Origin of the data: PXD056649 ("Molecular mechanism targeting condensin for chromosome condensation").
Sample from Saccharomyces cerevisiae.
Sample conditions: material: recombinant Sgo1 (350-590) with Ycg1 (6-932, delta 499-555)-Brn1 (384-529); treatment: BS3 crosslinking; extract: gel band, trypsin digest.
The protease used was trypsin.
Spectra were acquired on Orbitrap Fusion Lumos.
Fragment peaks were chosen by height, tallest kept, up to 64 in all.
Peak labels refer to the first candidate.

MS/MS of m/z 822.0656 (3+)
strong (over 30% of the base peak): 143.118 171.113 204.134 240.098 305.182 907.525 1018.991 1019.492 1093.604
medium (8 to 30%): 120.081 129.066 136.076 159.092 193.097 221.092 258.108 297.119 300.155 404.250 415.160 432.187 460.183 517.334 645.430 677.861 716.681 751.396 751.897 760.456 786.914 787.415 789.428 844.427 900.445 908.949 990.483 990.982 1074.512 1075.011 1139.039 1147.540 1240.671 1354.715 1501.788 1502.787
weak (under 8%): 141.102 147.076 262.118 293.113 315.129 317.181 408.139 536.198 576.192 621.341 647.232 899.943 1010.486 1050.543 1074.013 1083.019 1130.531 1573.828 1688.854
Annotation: none made
Assignment: no confident match